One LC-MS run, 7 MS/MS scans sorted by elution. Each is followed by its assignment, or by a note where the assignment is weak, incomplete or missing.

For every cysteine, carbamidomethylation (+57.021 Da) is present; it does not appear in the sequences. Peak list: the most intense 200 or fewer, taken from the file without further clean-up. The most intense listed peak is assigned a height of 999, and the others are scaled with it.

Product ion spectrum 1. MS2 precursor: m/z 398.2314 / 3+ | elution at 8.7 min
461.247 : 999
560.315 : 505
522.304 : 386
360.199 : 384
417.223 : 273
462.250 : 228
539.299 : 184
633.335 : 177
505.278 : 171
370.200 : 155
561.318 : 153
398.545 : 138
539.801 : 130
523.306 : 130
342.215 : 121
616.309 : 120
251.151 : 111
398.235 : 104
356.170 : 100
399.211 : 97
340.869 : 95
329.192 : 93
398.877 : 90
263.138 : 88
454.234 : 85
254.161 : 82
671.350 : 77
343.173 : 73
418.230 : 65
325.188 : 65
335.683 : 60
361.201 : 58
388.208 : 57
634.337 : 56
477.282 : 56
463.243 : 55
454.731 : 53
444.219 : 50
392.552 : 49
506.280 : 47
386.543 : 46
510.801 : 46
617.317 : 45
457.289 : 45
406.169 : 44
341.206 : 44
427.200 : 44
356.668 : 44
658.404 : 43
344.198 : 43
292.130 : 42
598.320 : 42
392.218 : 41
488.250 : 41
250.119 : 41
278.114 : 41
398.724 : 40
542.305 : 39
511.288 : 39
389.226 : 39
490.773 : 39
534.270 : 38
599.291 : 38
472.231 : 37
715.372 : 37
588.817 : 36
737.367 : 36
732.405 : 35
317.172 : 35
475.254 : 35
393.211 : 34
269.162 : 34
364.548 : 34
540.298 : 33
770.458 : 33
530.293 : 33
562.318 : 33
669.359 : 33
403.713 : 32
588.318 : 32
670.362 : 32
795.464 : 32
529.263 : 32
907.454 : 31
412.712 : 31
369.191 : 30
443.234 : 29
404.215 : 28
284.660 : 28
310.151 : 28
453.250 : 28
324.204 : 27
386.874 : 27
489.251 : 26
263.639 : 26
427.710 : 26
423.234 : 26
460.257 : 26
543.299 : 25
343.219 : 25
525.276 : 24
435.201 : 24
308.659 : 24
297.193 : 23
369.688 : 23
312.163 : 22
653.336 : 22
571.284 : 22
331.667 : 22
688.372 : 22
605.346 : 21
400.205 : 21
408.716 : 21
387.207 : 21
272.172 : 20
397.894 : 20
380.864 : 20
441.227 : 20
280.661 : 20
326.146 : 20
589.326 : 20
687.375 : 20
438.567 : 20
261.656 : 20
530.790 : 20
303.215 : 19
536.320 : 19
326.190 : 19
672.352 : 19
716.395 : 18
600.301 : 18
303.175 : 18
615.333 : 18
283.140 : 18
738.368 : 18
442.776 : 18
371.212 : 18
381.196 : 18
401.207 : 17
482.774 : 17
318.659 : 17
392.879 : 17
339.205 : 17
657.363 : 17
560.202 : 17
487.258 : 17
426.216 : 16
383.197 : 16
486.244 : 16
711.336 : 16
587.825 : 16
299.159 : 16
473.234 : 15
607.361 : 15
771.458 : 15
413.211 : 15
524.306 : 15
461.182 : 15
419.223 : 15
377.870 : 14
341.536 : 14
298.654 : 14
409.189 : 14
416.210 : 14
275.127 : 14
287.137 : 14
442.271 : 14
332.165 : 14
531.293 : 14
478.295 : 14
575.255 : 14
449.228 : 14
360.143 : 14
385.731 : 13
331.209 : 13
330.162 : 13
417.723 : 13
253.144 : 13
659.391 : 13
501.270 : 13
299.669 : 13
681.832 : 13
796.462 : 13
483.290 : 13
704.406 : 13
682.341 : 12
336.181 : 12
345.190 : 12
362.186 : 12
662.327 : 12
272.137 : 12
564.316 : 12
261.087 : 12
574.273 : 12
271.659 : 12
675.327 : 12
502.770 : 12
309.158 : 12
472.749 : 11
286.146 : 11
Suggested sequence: TAHILAEKGPR [0.60]; or none of these [0.40]
Assigned peaks: 340.869 -> y9+++; 329.192 -> y3; 254.161 -> y2-H2O; 392.552 -> parent-NH3+++; 510.801 -> y9++; 457.289 -> y4; 341.206 -> y9+++ M+1; 364.548 -> y10+++; 770.458 -> y7; 284.660 -> y5-H2O++; 310.151 -> b3; 423.234 -> b4; 312.163 -> y3-NH3; 272.172 -> y2; 536.320 -> b5; 657.363 -> y6; 607.361 -> b6; 771.458 -> y7 M+1; 442.271 -> y8++; 385.731 -> y7++; 501.270 -> b10-NH3++

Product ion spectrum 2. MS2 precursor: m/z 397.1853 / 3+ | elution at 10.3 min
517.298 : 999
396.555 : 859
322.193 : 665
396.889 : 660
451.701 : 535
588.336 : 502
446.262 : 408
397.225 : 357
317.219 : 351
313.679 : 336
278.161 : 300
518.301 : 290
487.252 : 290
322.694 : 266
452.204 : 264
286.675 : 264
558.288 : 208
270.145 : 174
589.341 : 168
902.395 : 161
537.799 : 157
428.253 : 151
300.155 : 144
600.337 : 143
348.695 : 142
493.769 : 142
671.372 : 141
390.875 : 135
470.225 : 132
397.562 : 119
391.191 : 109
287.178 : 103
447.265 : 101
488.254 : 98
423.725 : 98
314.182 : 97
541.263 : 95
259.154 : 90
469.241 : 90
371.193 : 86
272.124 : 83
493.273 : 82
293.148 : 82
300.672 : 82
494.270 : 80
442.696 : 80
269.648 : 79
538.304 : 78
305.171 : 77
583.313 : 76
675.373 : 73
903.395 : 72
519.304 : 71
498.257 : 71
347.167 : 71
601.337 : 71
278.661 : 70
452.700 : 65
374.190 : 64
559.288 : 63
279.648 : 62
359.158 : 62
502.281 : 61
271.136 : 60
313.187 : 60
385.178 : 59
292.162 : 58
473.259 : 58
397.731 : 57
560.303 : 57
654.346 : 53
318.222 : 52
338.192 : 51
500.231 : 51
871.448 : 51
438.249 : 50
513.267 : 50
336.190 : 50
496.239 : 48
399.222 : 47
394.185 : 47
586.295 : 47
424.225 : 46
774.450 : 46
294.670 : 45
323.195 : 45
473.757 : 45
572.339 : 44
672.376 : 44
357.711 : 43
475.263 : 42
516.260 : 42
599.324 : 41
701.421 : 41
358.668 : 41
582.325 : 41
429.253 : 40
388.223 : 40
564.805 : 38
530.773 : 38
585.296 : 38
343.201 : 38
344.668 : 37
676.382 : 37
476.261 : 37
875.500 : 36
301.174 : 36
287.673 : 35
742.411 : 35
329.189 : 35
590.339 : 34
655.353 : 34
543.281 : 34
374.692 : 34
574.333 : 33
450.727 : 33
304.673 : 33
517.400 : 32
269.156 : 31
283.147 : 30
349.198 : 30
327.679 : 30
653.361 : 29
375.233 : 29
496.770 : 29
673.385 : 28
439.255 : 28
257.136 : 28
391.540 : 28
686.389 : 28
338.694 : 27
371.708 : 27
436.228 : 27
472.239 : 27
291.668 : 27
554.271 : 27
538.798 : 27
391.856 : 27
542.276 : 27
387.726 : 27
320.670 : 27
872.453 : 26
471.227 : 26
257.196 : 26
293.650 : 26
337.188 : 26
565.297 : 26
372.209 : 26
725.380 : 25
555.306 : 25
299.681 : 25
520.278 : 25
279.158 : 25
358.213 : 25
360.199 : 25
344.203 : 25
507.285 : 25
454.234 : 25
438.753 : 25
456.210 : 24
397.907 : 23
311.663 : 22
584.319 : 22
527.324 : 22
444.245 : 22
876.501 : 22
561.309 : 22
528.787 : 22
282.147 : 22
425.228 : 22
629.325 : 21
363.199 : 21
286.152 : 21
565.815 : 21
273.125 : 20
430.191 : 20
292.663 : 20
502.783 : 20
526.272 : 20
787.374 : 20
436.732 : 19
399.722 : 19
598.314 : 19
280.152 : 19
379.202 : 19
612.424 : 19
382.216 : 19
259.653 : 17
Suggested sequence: FRGHSMADPAT [0.60]; or none of these [0.40]
Assigned peaks: 451.701 -> b8++; 452.204 -> b8++ M+1; 270.145 -> y3-H2O; 902.395 -> b8; 293.148 -> b5++; 442.696 -> b8-H2O++; 903.395 -> b8 M+1; 498.257 -> b4; 385.178 -> y4-H2O; 500.231 -> b9++; 394.185 -> b7++; 358.668 -> b6++; 585.296 -> b5; 293.650 -> b5++ M+1; 456.210 -> y5-H2O; 787.374 -> b7

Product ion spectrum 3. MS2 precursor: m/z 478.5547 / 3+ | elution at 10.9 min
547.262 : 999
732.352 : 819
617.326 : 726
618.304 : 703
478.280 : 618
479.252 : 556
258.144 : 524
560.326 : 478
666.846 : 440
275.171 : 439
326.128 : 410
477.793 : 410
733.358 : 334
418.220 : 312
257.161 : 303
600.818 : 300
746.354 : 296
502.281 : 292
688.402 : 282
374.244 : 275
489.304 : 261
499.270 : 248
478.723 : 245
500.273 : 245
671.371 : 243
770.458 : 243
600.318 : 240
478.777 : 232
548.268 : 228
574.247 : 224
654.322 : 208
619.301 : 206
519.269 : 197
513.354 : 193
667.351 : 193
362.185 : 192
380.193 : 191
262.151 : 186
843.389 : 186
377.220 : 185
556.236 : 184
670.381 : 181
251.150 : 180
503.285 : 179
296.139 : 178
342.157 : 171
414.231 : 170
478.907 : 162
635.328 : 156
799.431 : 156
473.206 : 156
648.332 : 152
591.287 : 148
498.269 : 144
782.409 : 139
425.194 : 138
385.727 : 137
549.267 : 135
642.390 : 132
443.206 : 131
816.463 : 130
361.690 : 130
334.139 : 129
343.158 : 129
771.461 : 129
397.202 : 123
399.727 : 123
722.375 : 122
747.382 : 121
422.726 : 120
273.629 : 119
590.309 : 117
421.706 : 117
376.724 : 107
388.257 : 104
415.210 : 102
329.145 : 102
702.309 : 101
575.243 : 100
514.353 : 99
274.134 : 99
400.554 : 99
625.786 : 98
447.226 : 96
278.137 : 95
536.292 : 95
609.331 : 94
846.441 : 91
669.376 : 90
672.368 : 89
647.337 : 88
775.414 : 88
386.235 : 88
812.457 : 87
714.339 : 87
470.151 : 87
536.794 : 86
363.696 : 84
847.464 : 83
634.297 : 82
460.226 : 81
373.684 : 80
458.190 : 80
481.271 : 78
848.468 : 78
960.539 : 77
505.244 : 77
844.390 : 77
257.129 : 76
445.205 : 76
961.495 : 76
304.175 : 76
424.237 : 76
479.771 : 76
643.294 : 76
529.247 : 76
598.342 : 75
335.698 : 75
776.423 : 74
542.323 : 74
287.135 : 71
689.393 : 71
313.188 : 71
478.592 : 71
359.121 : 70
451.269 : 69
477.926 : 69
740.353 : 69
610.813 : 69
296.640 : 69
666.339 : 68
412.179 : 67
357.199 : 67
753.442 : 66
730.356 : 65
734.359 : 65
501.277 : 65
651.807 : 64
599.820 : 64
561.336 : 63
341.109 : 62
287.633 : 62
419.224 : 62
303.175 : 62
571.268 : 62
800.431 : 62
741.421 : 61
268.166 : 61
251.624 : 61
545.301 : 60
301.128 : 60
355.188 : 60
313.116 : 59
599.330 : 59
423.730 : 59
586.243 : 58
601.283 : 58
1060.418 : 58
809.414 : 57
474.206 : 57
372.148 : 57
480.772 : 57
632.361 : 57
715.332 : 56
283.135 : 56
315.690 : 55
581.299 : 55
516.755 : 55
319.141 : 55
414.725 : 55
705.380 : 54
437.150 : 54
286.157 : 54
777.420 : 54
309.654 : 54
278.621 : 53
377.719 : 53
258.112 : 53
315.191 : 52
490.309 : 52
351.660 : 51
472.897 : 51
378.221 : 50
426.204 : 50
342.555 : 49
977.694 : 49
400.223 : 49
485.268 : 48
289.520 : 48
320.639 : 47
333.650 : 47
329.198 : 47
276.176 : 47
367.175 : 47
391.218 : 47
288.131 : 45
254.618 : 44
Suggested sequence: MGHFTQN(deam)GGEVQK [0.98]
PTMs: deamidation on N7
Assigned peaks: 732.352 -> y7; 617.326 -> y6; 258.144 -> y2-NH3; 275.171 -> y2; 326.128 -> b3; 733.358 -> y7 M+1; 257.161 -> y2-H2O; 374.244 -> y3; 574.247 -> b5; 843.389 -> y8-NH3; 556.236 -> b5-H2O; 342.157 -> int(GHF); 443.206 -> int(GHFT); 421.706 -> y8-H2O++; 702.309 -> b6; 714.339 -> y7-H2O; 844.390 -> y8-NH3 M+1; 643.294 -> y12-NH3++; 359.121 -> int(N(deam)GGE); 734.359 -> y7 M+2; 651.807 -> y12++; 1060.418 -> b10; 715.332 -> y7-NH3; 278.621 -> b5-H2O++; 351.660 -> b6++; 485.268 -> y4-H2O; 276.176 -> y2 M+1

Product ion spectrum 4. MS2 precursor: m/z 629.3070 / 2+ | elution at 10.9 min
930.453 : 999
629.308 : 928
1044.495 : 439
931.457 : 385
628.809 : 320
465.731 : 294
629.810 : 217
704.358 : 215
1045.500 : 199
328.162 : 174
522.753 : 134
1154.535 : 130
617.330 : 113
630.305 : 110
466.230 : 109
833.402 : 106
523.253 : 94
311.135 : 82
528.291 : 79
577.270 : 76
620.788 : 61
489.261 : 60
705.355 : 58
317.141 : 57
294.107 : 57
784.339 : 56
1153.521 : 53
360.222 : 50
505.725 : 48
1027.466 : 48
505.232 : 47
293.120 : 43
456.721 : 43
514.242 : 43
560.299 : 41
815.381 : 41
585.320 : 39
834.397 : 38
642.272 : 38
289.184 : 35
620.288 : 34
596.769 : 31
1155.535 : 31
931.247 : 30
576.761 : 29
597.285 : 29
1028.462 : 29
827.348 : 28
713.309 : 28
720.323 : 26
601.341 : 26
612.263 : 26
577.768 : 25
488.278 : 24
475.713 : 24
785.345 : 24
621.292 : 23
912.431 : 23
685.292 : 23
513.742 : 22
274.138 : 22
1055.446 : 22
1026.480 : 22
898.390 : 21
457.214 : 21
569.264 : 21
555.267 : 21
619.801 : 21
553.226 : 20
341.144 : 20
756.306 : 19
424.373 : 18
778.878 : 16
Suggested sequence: NVNPESGAEAAAK [0.99]
PTMs: none
Cleavage: one end was not made by the enzyme
Assigned peaks: 930.453 -> y10; 629.308 -> parent++; 1044.495 -> y11; 931.457 -> y10 M+1; 465.731 -> y10++; 629.810 -> parent++ M+1; 704.358 -> y8; 1045.500 -> y11 M+1; 328.162 -> b3; 522.753 -> y11++; 617.330 -> y7; 466.230 -> y10++ M+1; 833.402 -> y9; 523.253 -> y11++ M+1; 311.135 -> b3-NH3; 620.788 -> parent-NH3++; 489.261 -> y5; 360.222 -> y4; 1027.466 -> y11-NH3; 456.721 -> y10-H2O++; 514.242 -> y11-NH3++; 560.299 -> y6; 815.381 -> y9-H2O; 289.184 -> y3; 1028.462 -> y11-NH3 M+1; 621.292 -> parent-NH3++ M+1; 513.742 -> y11-H2O++; 1026.480 -> y11-H2O; 898.390 -> b9; 457.214 -> y10-NH3++; 341.144 -> int(NPE)

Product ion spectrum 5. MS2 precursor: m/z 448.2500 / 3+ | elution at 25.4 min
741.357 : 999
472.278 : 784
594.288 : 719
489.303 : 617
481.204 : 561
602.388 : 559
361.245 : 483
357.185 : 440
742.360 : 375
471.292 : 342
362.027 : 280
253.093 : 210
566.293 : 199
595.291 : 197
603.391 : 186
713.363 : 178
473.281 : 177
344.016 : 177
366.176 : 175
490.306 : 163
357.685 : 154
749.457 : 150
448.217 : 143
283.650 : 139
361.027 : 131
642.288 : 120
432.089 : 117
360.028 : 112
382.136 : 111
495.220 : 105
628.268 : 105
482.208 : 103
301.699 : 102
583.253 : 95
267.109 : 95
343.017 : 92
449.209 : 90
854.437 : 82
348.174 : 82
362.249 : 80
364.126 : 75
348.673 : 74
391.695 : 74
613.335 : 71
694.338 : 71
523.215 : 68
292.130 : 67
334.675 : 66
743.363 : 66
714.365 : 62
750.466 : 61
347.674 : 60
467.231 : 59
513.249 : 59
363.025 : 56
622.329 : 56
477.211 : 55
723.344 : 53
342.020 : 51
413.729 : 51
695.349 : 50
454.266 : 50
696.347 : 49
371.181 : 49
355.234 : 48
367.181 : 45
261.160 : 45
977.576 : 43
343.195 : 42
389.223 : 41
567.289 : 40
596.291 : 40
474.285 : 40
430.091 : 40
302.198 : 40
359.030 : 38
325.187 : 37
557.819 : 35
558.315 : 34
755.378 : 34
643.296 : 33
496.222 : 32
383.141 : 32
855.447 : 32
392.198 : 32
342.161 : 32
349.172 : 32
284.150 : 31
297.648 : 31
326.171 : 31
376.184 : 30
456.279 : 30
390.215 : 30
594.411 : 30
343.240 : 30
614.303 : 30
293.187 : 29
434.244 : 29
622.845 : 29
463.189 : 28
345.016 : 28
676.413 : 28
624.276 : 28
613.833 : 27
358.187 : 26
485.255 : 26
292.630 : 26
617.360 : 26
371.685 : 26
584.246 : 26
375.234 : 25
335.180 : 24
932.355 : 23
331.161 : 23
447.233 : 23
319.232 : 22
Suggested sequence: VEHDLFIQLTK [0.99]
PTMs: none
Cleavage: one end was not made by the enzyme
Assigned peaks: 741.357 -> b6; 472.278 -> y4-NH3; 594.288 -> b5; 489.303 -> y4; 481.204 -> b4; 602.388 -> y5; 361.245 -> y3; 742.360 -> b6 M+1; 471.292 -> y4-H2O; 253.093 -> int(HD); 566.293 -> a5; 595.291 -> b5 M+1; 603.391 -> y5 M+1; 713.363 -> a6; 473.281 -> y4-NH3 M+1; 366.176 -> b3; 490.306 -> y4 M+1; 749.457 -> y6; 382.136 -> int(EHD); 495.220 -> int(EHDL); 482.208 -> b4 M+1; 301.699 -> y5++; 267.109 -> int(EH); 854.437 -> b7; 362.249 -> y3 M+1; 364.126 -> int(EHD-H2O); 613.335 -> y10-H2O++; 743.363 -> b6 M+2; 714.365 -> a6 M+1; 750.466 -> y6 M+1; 513.249 -> int(HDLF); 723.344 -> b6-H2O; 371.181 -> b6++; 355.234 -> int(IQL); 367.181 -> b3 M+1; 261.160 -> int(LF); 977.576 -> y8; 343.195 -> int(QLT); 596.291 -> b5 M+2; 474.285 -> y4-NH3 M+2; 302.198 -> y5++ M+1; 325.187 -> int(QLT-H2O); 557.819 -> y9++; 496.222 -> int(EHDL) M+1; 383.141 -> int(EHD) M+1; 855.447 -> b7 M+1; 297.648 -> b5++; 376.184 -> int(DLF); 456.279 -> int(IQLT); 293.187 -> y5-NH3++; 463.189 -> b4-H2O; 613.833 -> y10-H2O++ M+1; 371.685 -> b6++ M+1; 375.234 -> y6++

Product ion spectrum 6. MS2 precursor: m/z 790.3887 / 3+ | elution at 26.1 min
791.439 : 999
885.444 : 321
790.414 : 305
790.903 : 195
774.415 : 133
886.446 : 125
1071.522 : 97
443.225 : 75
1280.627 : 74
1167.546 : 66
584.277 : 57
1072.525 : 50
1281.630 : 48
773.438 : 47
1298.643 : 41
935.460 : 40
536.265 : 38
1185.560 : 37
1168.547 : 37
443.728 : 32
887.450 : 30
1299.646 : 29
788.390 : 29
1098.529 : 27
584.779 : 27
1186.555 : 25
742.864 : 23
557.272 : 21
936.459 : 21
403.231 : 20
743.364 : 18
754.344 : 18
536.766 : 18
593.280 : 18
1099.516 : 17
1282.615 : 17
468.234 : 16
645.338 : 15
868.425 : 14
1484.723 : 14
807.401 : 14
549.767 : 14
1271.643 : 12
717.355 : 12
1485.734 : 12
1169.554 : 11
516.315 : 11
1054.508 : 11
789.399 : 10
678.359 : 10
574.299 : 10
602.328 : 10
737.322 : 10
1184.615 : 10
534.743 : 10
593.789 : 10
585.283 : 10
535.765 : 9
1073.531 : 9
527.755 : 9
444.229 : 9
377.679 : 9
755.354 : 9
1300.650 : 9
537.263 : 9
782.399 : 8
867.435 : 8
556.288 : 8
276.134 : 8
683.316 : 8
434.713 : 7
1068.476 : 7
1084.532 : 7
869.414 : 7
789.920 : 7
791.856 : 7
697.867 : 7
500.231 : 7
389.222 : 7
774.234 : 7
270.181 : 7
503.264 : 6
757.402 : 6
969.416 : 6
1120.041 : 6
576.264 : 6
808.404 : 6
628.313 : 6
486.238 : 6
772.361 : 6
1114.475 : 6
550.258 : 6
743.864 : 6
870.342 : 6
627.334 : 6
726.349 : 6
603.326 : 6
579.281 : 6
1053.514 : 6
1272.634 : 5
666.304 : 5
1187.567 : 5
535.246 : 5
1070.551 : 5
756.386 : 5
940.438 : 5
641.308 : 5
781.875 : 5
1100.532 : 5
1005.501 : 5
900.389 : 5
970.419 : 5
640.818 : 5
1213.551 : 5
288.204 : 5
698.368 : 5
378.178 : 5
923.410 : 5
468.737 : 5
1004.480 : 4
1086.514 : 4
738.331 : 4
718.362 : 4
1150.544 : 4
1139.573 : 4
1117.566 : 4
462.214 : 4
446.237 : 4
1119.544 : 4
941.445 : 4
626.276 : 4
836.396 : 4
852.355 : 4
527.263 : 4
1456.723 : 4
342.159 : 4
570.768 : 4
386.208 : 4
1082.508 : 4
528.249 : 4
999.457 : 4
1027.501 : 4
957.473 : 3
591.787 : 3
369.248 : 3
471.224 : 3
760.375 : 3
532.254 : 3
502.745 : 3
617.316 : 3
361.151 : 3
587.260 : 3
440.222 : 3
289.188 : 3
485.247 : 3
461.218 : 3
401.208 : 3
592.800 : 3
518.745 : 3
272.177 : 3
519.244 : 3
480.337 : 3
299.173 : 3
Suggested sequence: VVVNHEEQYSIWPADRENAL [0.99]
PTMs: none
Cleavage: one end was not made by the enzyme
Assigned peaks: 885.444 -> y8; 886.446 -> y8 M+1; 1071.522 -> y9; 443.225 -> y8++; 1280.627 -> b11-H2O; 1167.546 -> b10-H2O; 584.277 -> b10-H2O++; 1072.525 -> y9 M+1; 1281.630 -> b11-H2O M+1; 1298.643 -> b11; 935.460 -> b8; 536.265 -> y9++; 1185.560 -> b10; 1168.547 -> b10-H2O M+1; 443.728 -> y8++ M+1; 887.450 -> y8 M+2; 1299.646 -> b11 M+1; 788.390 -> y7; 1098.529 -> b9; 584.779 -> b10-H2O++ M+1; 1186.555 -> b10 M+1; 742.864 -> b12++; 936.459 -> b8 M+1; 743.364 -> b12++ M+1; 536.766 -> y9++ M+1; 593.280 -> b10++; 468.234 -> b8++; 868.425 -> y8-NH3; 1484.723 -> b12; 807.401 -> b7; 549.767 -> b9++; 1271.643 -> y11; 717.355 -> y6; 1485.734 -> b12 M+1; 1169.554 -> b10-H2O M+2; 1054.508 -> y9-NH3; 789.399 -> y7 M+1; 678.359 -> b6; 602.328 -> y5; 1184.615 -> y10; 585.283 -> b10-H2O++ M+2; 1073.531 -> y9 M+2; 527.755 -> y9-NH3++; 444.229 -> y8++ M+2; 1300.650 -> b11 M+2; 867.435 -> y8-H2O; 683.316 -> int(PADREN); 434.713 -> y8-NH3++; 1120.041 -> b19++ M+1; 808.404 -> b7 M+1; 743.864 -> b12++ M+2; 603.326 -> y5 M+1; 1053.514 -> y9-H2O; 1187.567 -> b10 M+2; 641.308 -> b11-NH3++; 781.875 -> y13++; 640.818 -> b11-H2O++; 468.737 -> b8++ M+1; 718.362 -> y6 M+1; 1119.544 -> b19++; 527.263 -> y9-H2O++; 1456.723 -> a12; 592.800 -> y10++; 299.173 -> y3-H2O

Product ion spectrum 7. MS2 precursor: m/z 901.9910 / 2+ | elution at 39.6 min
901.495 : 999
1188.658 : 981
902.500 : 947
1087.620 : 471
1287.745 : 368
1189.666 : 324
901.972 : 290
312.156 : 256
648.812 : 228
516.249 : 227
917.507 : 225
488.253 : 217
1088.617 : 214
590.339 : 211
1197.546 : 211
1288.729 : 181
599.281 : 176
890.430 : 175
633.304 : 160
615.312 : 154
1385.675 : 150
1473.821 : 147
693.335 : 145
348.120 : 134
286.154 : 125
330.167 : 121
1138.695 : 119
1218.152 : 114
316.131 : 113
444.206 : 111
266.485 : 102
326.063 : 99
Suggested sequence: VTEWVTGLDLVAMQIK [0.90]
PTMs: none
Cleavage: one end was not made by the enzyme
Assigned peaks: 1188.658 -> y11; 1087.620 -> y10; 1287.745 -> y12; 1189.666 -> y11 M+1; 312.156 -> b3-H2O; 516.249 -> b4; 917.507 -> y8; 488.253 -> a4; 1088.617 -> y10 M+1; 590.339 -> y5; 615.312 -> b5; 1473.821 -> y13; 286.154 -> int(WV); 330.167 -> b3; 316.131 -> int(EW)

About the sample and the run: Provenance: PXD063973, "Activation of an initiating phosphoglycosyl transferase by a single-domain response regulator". In terms of species, the sample is from Myxococcus xanthus DK 1622. Experimental condition: strain: DK1622 background; material: cells. The protein sample was treated with trypsin for digestion. These are HCD spectra acquired on Orbitrap Exploris 480.